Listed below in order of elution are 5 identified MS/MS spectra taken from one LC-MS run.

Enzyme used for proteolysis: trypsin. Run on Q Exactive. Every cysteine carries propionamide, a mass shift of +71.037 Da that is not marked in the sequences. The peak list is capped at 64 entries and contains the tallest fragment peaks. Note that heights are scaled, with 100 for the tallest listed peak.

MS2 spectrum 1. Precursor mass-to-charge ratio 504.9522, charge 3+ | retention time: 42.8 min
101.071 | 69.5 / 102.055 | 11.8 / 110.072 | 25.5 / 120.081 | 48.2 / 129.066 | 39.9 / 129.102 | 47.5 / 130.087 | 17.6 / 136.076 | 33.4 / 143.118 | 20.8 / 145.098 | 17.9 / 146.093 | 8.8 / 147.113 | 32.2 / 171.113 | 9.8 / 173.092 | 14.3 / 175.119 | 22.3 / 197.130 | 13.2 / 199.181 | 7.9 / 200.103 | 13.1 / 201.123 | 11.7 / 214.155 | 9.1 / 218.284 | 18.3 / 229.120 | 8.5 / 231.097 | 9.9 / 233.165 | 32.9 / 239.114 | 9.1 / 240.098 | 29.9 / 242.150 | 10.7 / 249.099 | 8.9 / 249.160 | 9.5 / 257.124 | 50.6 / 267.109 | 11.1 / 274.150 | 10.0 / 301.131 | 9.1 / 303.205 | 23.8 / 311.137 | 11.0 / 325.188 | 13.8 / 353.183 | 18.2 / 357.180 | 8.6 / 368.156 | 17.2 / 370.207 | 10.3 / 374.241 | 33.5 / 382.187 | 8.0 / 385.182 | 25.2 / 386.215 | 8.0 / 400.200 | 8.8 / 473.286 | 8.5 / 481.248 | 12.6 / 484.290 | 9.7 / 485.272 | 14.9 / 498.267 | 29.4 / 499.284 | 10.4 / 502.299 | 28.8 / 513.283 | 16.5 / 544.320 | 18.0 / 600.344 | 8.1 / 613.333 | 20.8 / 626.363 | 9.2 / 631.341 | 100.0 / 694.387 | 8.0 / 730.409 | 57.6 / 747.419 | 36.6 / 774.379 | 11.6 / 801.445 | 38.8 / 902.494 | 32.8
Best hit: GAQQILTAVEQAGVK
How sure: very high, 99%
Ion assignments:
101.071 | 69.5 (a_2) / 102.055 | 11.8 (Imm-E) / 110.072 | 25.5 (?) / 120.081 | 48.2 (?) / 129.066 | 39.9 (b_2) / 129.102 | 47.5 (y_1-H2O) / 130.087 | 17.6 (y_1-NH3) / 136.076 | 33.4 (?) / 143.118 | 20.8 (internal AV-CO) / 145.098 | 17.9 (internal TA-CO) / 146.093 | 8.8 (?) / 147.113 | 32.2 (y_1) / 171.113 | 9.8 (internal AV) / 173.092 | 14.3 (internal TA) / 175.119 | 22.3 (?) / 197.130 | 13.2 (?) / 199.181 | 7.9 (?) / 200.103 | 13.1 (internal AQ) / 201.123 | 11.7 (internal VE-CO) / 214.155 | 9.1 (internal QI-CO) / 218.284 | 18.3 (?) / 229.120 | 8.5 (internal VE) / 231.097 | 9.9 (?) / 233.165 | 32.9 (?) / 239.114 | 9.1 (b_3-H2O) / 240.098 | 29.9 (b_3-NH3) / 242.150 | 10.7 (internal QI) / 249.099 | 8.9 (?) / 249.160 | 9.5 (?) / 257.124 | 50.6 (b_3) / 267.109 | 11.1 (?) / 274.150 | 10.0 (?) / 301.131 | 9.1 (?) / 303.205 | 23.8 (y_3) / 311.137 | 11.0 (?) / 325.188 | 13.8 (?) / 353.183 | 18.2 (?) / 357.180 | 8.6 (internal VEQ) / 368.156 | 17.2 (b_4-NH3) / 370.207 | 10.3 (internal QQI) / 374.241 | 33.5 (y_4) / 382.187 | 8.0 (?) / 385.182 | 25.2 (b_4) / 386.215 | 8.0 (?) / 400.200 | 8.8 (?) / 473.286 | 8.5 (?) / 481.248 | 12.6 (?) / 484.290 | 9.7 (?) / 485.272 | 14.9 (y_5-NH3) / 498.267 | 29.4 (b_5) / 499.284 | 10.4 (?) / 502.299 | 28.8 (y_5) / 513.283 | 16.5 (?) / 544.320 | 18.0 (?) / 600.344 | 8.1 (?) / 613.333 | 20.8 (y_6-H2O) / 626.363 | 9.2 (?) / 631.341 | 100.0 (y_6) / 694.387 | 8.0 (b_7-H2O) / 730.409 | 57.6 (y_7) / 747.419 | 36.6 (?) / 774.379 | 11.6 (?) / 801.445 | 38.8 (y_8) / 902.494 | 32.8 (y_9)

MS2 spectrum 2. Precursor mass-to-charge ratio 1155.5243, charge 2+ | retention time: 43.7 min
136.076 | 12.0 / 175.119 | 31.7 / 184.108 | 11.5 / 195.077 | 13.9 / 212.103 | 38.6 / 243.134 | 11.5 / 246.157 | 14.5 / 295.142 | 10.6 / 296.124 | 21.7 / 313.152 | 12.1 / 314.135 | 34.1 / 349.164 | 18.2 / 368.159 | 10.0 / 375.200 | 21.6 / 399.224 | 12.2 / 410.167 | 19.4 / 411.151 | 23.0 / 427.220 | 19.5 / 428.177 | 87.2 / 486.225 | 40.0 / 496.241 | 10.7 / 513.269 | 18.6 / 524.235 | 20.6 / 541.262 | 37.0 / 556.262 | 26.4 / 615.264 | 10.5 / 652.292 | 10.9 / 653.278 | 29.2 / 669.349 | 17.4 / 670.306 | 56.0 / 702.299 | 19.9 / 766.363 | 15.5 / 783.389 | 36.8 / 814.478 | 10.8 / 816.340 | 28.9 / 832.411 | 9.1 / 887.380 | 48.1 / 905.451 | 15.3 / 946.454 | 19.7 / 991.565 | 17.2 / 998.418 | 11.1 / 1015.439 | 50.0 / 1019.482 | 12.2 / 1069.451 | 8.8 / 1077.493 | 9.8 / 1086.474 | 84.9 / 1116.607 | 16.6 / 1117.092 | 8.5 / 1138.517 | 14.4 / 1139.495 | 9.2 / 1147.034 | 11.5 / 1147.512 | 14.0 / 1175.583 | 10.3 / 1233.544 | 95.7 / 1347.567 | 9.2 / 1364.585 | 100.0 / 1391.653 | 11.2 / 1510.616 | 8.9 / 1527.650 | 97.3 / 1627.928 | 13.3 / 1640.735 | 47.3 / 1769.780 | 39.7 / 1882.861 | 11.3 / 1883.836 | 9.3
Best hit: NPTDIELYMFAQANSEHCR
How sure: very high, 99%
Ion assignments:
136.076 | 12.0 (Imm-Y) / 175.119 | 31.7 (y_1) / 184.108 | 11.5 (a_2) / 195.077 | 13.9 (b_2-NH3) / 212.103 | 38.6 (b_2) / 243.134 | 11.5 (internal IE) / 246.157 | 14.5 (?) / 295.142 | 10.6 (b_3-H2O) / 296.124 | 21.7 (b_3-NH3) / 313.152 | 12.1 (b_3) / 314.135 | 34.1 (internal PTD) / 349.164 | 18.2 (y_2) / 368.159 | 10.0 (?) / 375.200 | 21.6 (?) / 399.224 | 12.2 (?) / 410.167 | 19.4 (b_4-H2O) / 411.151 | 23.0 (b_4-NH3) / 427.220 | 19.5 (internal PTDI) / 428.177 | 87.2 (b_4) / 486.225 | 40.0 (y_3) / 496.241 | 10.7 (?) / 513.269 | 18.6 (a_5) / 524.235 | 20.6 (b_5-NH3) / 541.262 | 37.0 (b_5) / 556.262 | 26.4 (internal PTDIE) / 615.264 | 10.5 (y_4) / 652.292 | 10.9 (b_6-H2O) / 653.278 | 29.2 (b_6-NH3) / 669.349 | 17.4 (internal PTDIEL) / 670.306 | 56.0 (b_6) / 702.299 | 19.9 (y_5) / 766.363 | 15.5 (b_7-NH3) / 783.389 | 36.8 (b_7) / 814.478 | 10.8 (?) / 816.340 | 28.9 (y_6) / 832.411 | 9.1 (?) / 887.380 | 48.1 (y_7) / 905.451 | 15.3 (?) / 946.454 | 19.7 (b_8) / 991.565 | 17.2 (?) / 998.418 | 11.1 (y_8-NH3) / 1015.439 | 50.0 (y_8) / 1019.482 | 12.2 (?) / 1069.451 | 8.8 (y_9-NH3) / 1077.493 | 9.8 (b_9) / 1086.474 | 84.9 (y_9) / 1116.607 | 16.6 (?) / 1117.092 | 8.5 (?) / 1138.517 | 14.4 (?) / 1139.495 | 9.2 (?) / 1147.034 | 11.5 (?) / 1147.512 | 14.0 (?) / 1175.583 | 10.3 (?) / 1233.544 | 95.7 (y_10) / 1347.567 | 9.2 (y_11-NH3) / 1364.585 | 100.0 (y_11) / 1391.653 | 11.2 (?) / 1510.616 | 8.9 (y_12-NH3) / 1527.650 | 97.3 (y_12) / 1627.928 | 13.3 (?) / 1640.735 | 47.3 (y_13) / 1769.780 | 39.7 (y_14) / 1882.861 | 11.3 (y_15) / 1883.836 | 9.3 (?)

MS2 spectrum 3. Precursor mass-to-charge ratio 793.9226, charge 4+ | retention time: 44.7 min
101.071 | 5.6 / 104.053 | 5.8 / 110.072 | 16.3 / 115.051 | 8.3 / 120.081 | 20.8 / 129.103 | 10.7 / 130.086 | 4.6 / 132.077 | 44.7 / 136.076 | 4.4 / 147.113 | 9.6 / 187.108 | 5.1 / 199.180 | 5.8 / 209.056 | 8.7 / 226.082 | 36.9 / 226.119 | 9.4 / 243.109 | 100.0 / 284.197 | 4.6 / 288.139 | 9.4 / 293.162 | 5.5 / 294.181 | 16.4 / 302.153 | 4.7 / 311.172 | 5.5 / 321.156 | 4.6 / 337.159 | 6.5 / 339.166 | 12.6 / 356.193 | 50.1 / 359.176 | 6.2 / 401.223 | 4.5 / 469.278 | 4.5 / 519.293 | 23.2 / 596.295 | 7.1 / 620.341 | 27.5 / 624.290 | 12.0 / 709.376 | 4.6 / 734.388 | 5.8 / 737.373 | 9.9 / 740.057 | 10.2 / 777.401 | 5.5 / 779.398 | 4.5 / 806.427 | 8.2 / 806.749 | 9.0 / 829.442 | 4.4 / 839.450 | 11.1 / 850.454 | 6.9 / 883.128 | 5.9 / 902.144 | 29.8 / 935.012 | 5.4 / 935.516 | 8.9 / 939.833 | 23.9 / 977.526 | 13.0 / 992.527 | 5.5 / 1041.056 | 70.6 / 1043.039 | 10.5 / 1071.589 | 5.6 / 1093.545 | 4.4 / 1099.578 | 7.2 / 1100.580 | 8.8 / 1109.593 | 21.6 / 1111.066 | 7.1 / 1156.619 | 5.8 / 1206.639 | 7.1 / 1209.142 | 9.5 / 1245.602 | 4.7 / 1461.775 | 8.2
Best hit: NQLLGMVAQHPDVLVGVRPNGLEDTPQFK
How sure: very high, 99%
Ion assignments:
101.071 | 5.6 (Imm-Q) / 104.053 | 5.8 (Imm-M) / 110.072 | 16.3 (Imm-H) / 115.051 | 8.3 (?) / 120.081 | 20.8 (Imm-F) / 129.103 | 10.7 (y_1-H2O) / 130.086 | 4.6 (y_1-NH3) / 132.077 | 44.7 (?) / 136.076 | 4.4 (?) / 147.113 | 9.6 (y_1) / 187.108 | 5.1 (?) / 199.180 | 5.8 (?) / 209.056 | 8.7 (?) / 226.082 | 36.9 (b_2-NH3) / 226.119 | 9.4 (internal PQ) / 243.109 | 100.0 (b_2) / 284.197 | 4.6 (internal LLG) / 288.139 | 9.4 (internal GMV) / 293.162 | 5.5 (?) / 294.181 | 16.4 (y_2) / 302.153 | 4.7 (internal LGM) / 311.172 | 5.5 (?) / 321.156 | 4.6 (?) / 337.159 | 6.5 (?) / 339.166 | 12.6 (b_3-NH3) / 356.193 | 50.1 (b_3) / 359.176 | 6.2 (internal GMVA) / 401.223 | 4.5 (internal LGMV) / 469.278 | 4.5 (b_4) / 519.293 | 23.2 (y_4) / 596.295 | 7.1 (?) / 620.341 | 27.5 (y_5) / 624.290 | 12.0 (?) / 709.376 | 4.6 (?) / 734.388 | 5.8 (?) / 737.373 | 9.9 (?) / 740.057 | 10.2 (y_20 3+) / 777.401 | 5.5 (?) / 779.398 | 4.5 (y_14 2+) / 806.427 | 8.2 (y_22 3+) / 806.749 | 9.0 (?) / 829.442 | 4.4 (?) / 839.450 | 11.1 (y_23 3+) / 850.454 | 6.9 (?) / 883.128 | 5.9 (y_24 3+) / 902.144 | 29.8 (y_25 3+) / 935.012 | 5.4 (y_17 2+) / 935.516 | 8.9 (y_17 2+ M+1) / 939.833 | 23.9 (y_26 3+) / 977.526 | 13.0 (y_27 3+) / 992.527 | 5.5 (y_18 2+) / 1041.056 | 70.6 (y_19 2+) / 1043.039 | 10.5 (?) / 1071.589 | 5.6 (?) / 1093.545 | 4.4 (?) / 1099.578 | 7.2 (?) / 1100.580 | 8.8 (y_20-H2O 2+) / 1109.593 | 21.6 (y_20 2+) / 1111.066 | 7.1 (?) / 1156.619 | 5.8 (?) / 1206.639 | 7.1 (?) / 1209.142 | 9.5 (y_22 2+) / 1245.602 | 4.7 (y_11) / 1461.775 | 8.2 (?)

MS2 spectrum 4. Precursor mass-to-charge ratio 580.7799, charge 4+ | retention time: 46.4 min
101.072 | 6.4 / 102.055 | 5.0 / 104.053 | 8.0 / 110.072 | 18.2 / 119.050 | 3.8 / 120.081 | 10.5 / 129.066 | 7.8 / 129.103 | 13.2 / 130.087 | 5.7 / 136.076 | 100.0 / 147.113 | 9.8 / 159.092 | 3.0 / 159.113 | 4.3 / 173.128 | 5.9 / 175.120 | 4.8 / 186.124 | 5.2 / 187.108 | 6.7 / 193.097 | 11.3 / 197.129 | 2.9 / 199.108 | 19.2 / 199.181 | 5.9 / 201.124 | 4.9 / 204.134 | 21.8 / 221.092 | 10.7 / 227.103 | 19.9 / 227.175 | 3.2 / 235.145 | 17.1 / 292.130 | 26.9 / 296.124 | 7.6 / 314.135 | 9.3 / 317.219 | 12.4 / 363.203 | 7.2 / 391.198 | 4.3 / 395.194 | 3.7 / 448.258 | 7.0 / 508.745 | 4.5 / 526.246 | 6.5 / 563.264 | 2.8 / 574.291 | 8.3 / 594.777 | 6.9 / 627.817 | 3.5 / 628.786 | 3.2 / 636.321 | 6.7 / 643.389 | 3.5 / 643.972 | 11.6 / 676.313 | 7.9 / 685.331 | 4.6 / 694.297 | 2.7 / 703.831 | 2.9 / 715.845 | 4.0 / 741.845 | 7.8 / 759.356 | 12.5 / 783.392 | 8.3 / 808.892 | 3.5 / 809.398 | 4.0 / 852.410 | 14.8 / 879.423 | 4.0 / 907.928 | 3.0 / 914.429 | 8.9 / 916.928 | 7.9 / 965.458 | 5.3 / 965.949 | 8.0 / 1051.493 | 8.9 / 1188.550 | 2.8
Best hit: AGYVPESVSLEHHMFGMMLGK
How sure: very high, 99%
Ion assignments:
101.072 | 6.4 (a_2) / 102.055 | 5.0 (Imm-E) / 104.053 | 8.0 (Imm-M) / 110.072 | 18.2 (Imm-H) / 119.050 | 3.8 (?) / 120.081 | 10.5 (Imm-F) / 129.066 | 7.8 (b_2) / 129.103 | 13.2 (y_1-H2O) / 130.087 | 5.7 (y_1-NH3) / 136.076 | 100.0 (Imm-Y) / 147.113 | 9.8 (y_1) / 159.092 | 3.0 (?) / 159.113 | 4.3 (y_3 2+) / 173.128 | 5.9 (internal SL-CO) / 175.120 | 4.8 (?) / 186.124 | 5.2 (y_2-H2O) / 187.108 | 6.7 (y_2-NH3) / 193.097 | 11.3 (internal GY-CO) / 197.129 | 2.9 (internal VP) / 199.108 | 19.2 (internal PE-CO) / 199.181 | 5.9 (?) / 201.124 | 4.9 (internal SL) / 204.134 | 21.8 (y_2) / 221.092 | 10.7 (internal GY) / 227.103 | 19.9 (internal PE) / 227.175 | 3.2 (?) / 235.145 | 17.1 (?) / 292.130 | 26.9 (b_3) / 296.124 | 7.6 (internal PES-H2O) / 314.135 | 9.3 (internal PES) / 317.219 | 12.4 (y_3) / 363.203 | 7.2 (a_4) / 391.198 | 4.3 (b_4) / 395.194 | 3.7 (?) / 448.258 | 7.0 (y_4) / 508.745 | 4.5 (?) / 526.246 | 6.5 (y_9 2+) / 563.264 | 2.8 (?) / 574.291 | 8.3 (?) / 594.777 | 6.9 (y_10 2+) / 627.817 | 3.5 (?) / 628.786 | 3.2 (?) / 636.321 | 6.7 (y_6) / 643.389 | 3.5 (?) / 643.972 | 11.6 (y_17 3+) / 676.313 | 7.9 (?) / 685.331 | 4.6 (?) / 694.297 | 2.7 (?) / 703.831 | 2.9 (b_13 2+) / 715.845 | 4.0 (y_12 2+) / 741.845 | 7.8 (?) / 759.356 | 12.5 (y_13 2+) / 783.392 | 8.3 (y_7) / 808.892 | 3.5 (y_14 2+) / 809.398 | 4.0 (y_14 2+ M+1) / 852.410 | 14.8 (y_15 2+) / 879.423 | 4.0 (?) / 907.928 | 3.0 (y_16-H2O 2+) / 914.429 | 8.9 (y_8) / 916.928 | 7.9 (y_16 2+) / 965.458 | 5.3 (y_17 2+) / 965.949 | 8.0 (?) / 1051.493 | 8.9 (y_9) / 1188.550 | 2.8 (y_10)

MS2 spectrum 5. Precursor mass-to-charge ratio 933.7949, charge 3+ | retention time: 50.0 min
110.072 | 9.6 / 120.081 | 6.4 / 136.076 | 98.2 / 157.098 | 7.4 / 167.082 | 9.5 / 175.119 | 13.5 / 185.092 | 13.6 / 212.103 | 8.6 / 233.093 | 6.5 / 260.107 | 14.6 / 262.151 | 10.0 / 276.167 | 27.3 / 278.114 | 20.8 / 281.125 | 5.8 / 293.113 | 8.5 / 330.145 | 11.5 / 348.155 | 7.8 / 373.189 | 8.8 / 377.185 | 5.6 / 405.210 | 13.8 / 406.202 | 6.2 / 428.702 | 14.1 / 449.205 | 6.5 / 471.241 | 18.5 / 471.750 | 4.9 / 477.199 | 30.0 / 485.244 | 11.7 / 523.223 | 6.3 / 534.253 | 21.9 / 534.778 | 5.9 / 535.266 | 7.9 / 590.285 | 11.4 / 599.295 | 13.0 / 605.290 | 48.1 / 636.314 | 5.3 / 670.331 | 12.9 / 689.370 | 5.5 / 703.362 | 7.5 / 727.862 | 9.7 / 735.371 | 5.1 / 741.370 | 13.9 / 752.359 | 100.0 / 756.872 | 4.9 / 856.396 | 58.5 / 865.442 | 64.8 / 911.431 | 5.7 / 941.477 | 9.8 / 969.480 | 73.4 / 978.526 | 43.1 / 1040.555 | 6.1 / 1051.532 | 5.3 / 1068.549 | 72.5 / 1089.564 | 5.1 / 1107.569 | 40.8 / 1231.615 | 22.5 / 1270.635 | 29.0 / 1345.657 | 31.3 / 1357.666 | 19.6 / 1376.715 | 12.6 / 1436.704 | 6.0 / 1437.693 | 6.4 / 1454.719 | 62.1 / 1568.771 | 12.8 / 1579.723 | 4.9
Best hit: YGIHQAADIVYNPSYELLFAEETR
How sure: very high, 99%
Ion assignments:
110.072 | 9.6 (Imm-H) / 120.081 | 6.4 (Imm-F) / 136.076 | 98.2 (Imm-Y) / 157.098 | 7.4 (internal PS-CO) / 167.082 | 9.5 (internal PS-H2O) / 175.119 | 13.5 (y_1) / 185.092 | 13.6 (internal PS) / 212.103 | 8.6 (internal NP) / 233.093 | 6.5 (?) / 260.107 | 14.6 (?) / 262.151 | 10.0 (?) / 276.167 | 27.3 (y_2) / 278.114 | 20.8 (internal YN) / 281.125 | 5.8 (?) / 293.113 | 8.5 (internal YE) / 330.145 | 11.5 (internal PSY-H2O) / 348.155 | 7.8 (internal PSY) / 373.189 | 8.8 (?) / 377.185 | 5.6 (internal VYN) / 405.210 | 13.8 (y_3) / 406.202 | 6.2 (?) / 428.702 | 14.1 (b_8 2+) / 449.205 | 6.5 (?) / 471.241 | 18.5 (b_4) / 471.750 | 4.9 (?) / 477.199 | 30.0 (internal PSYE) / 485.244 | 11.7 (b_9 2+) / 523.223 | 6.3 (?) / 534.253 | 21.9 (y_4) / 534.778 | 5.9 (b_10 2+) / 535.266 | 7.9 (?) / 590.285 | 11.4 (internal PSYEL) / 599.295 | 13.0 (b_5) / 605.290 | 48.1 (y_5) / 636.314 | 5.3 (?) / 670.331 | 12.9 (b_6) / 689.370 | 5.5 (?) / 703.362 | 7.5 (?) / 727.862 | 9.7 (y_12 2+) / 735.371 | 5.1 (?) / 741.370 | 13.9 (b_7) / 752.359 | 100.0 (y_6) / 756.872 | 4.9 (?) / 856.396 | 58.5 (b_8) / 865.442 | 64.8 (y_7) / 911.431 | 5.7 (b_16 2+) / 941.477 | 9.8 (?) / 969.480 | 73.4 (b_9) / 978.526 | 43.1 (y_8) / 1040.555 | 6.1 (a_10) / 1051.532 | 5.3 (b_10-NH3) / 1068.549 | 72.5 (b_10) / 1089.564 | 5.1 (y_9-H2O) / 1107.569 | 40.8 (y_9) / 1231.615 | 22.5 (b_11) / 1270.635 | 29.0 (y_10) / 1345.657 | 31.3 (b_12) / 1357.666 | 19.6 (y_11) / 1376.715 | 12.6 (?) / 1436.704 | 6.0 (y_12-H2O) / 1437.693 | 6.4 (y_12-NH3) / 1454.719 | 62.1 (y_12) / 1568.771 | 12.8 (y_13) / 1579.723 | 4.9 (?)